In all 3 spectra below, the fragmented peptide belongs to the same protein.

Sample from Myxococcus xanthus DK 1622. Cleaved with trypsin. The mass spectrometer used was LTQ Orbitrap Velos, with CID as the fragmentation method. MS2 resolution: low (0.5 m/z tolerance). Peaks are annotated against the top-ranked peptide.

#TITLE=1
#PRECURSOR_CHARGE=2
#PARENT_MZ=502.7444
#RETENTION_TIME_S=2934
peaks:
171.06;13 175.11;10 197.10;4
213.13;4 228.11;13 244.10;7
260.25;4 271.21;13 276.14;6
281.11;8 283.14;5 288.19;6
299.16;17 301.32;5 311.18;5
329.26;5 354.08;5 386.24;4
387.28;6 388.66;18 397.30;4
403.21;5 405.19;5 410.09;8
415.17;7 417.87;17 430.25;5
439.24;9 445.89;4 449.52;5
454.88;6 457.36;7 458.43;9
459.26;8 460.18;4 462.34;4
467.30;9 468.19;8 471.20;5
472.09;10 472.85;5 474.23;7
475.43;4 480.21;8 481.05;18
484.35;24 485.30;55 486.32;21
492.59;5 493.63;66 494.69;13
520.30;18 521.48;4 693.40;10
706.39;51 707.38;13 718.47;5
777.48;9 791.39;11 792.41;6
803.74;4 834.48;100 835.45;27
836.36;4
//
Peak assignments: y1 = 175.11, y2 = 276.14, y3 = 405.19, y4 = 520.30, y5 = 706.39, y6 = 777.48, y7 = 834.48, y7^2 = 417.87, b2 = 171.06, b3 = 228.11, b4 = 299.16, b5 = 485.30, y3-18 = 387.28, b4-18 = 281.11, b5-18 or y8^2 = 467.30, parent-18^2 = 493.63, b5 13C = 486.32, y4 13C = 521.48, y5 13C = 707.38, y7 13C = 835.45
Suggested sequence: AVGAWDETR (0.99)

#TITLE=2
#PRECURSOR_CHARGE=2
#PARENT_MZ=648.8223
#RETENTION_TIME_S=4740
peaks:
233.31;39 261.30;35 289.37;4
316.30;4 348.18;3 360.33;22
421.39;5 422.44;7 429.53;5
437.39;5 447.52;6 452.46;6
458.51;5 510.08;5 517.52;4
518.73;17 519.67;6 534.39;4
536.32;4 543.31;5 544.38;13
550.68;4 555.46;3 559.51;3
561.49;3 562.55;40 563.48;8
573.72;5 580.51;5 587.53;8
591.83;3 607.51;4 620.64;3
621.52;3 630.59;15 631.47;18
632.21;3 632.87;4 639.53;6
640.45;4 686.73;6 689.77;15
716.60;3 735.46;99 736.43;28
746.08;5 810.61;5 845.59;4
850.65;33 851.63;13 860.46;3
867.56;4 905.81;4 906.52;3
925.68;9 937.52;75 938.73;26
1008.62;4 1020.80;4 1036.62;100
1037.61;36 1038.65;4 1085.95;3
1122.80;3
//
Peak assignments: y2 = 289.37, y3 = 452.46, y5 = 735.46, y6 = 850.65, y7 = 937.52, y8 = 1036.62, y8^2 = 518.73, b2 = 261.30, b3 = 360.33, b4 = 447.52, b5 = 562.55, b7 = 845.59, b8 = 1008.62, b5-18 = 544.38, a2 = 233.31, a5 = 534.39, a6 = 631.47, b5 13C = 563.48, y5 13C = 736.43, y6 13C = 851.63, y8 13C = 1037.61
Suggested sequence: FIVSDPWYNR (0.99)

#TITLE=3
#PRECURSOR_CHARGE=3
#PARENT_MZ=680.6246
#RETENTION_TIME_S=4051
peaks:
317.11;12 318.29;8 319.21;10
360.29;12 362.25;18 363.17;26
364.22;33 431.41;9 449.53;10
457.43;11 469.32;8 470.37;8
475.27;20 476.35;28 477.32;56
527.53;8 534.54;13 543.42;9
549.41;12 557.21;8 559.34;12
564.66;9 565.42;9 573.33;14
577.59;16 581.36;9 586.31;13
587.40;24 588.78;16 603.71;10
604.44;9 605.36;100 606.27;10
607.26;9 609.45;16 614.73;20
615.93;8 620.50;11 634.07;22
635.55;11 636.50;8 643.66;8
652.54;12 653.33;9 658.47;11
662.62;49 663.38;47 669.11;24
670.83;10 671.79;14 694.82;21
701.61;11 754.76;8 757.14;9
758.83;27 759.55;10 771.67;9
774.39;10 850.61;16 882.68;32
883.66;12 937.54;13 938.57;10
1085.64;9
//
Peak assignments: y3 = 364.22, y4 = 477.32, y5 = 534.54, y9 = 850.61, y10 = 937.54, y10^2 = 469.32, y12^2 = 586.31, y14^2 = 694.82, y15^2 = 758.83, y17^2 = 882.68, b5 = 652.54, b3-17 = 360.29
Suggested sequence: QFTFQC[Carbamidomethyl]GSFSGDGSGLHHA (0.99)

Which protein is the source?
Lipoprotein (MXAN_2710, Q1D8U6).

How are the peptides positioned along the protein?
QFTFQCGSFSGDGSGLHHA (153-171), AVGAWDETR (171-179), FIVSDPWYNR (429-438).

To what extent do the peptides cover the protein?
Sequence coverage: 37/531 residues, 7%.